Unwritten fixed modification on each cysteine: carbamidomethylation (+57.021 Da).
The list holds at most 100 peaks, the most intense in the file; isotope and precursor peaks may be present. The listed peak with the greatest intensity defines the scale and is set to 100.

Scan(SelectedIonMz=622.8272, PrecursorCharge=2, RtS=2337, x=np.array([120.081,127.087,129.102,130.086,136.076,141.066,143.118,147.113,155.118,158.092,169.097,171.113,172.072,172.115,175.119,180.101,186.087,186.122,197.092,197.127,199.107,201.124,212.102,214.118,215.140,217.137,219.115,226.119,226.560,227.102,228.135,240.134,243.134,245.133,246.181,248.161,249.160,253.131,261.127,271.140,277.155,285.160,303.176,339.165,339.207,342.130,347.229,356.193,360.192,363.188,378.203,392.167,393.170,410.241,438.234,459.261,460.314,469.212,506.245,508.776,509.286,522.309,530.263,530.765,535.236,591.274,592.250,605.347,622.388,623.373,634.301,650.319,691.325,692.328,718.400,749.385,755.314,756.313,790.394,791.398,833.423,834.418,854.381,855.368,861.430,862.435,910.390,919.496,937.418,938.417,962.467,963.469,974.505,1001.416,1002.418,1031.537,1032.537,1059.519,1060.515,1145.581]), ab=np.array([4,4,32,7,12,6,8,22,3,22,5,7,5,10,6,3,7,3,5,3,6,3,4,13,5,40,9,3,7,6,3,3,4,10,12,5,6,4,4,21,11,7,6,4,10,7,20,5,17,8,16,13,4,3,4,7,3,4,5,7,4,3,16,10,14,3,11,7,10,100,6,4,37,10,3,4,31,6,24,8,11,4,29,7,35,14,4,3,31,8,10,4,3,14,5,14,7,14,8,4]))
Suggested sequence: VNGLAVGVGDSEK
Estimated probability: 99%
Modifications: none
Formula: C52H89N15O20
Error: -0.8 ppm
Share of listed intensity explained: 28%
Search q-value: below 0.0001
Taxon: Fervidobacterium pennivorans
Residues whose order the peaks leave open: G9-D10, S11-E12
Interpreted peaks: 691.325 -> y7 | 861.430 -> y9 | 129.102 -> y1-H2O | 790.394 -> y8 | 147.113 -> y1 | 271.140 -> b3 | 862.435 -> y9 iso1 | 1031.537 -> y11 | 535.236 -> y5 | 214.118 -> b2 | 692.328 -> y7 iso1 | 363.188 -> y3 | 791.398 -> y8 iso1 | 1032.537 -> y11 iso1 | 130.086 -> y1-NH3 | 634.301 -> y6 | 197.092 -> b2-NH3 | 356.193 -> int NGLA | 253.131 -> b3-H2O | 1145.581 -> y12 | 438.234 -> b5-NH3 | 228.135 -> int AVG | 186.122 -> a2

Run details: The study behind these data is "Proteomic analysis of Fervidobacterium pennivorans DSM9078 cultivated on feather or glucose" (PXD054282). Sample: Fervidobacterium pennivorans DSM 9078. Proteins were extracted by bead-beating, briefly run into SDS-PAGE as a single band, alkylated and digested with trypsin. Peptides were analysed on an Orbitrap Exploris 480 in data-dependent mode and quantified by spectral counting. Experimental condition: strain: DSM 9078; genome: CP003260. Digest: trypsin. MS used: Orbitrap Exploris 480.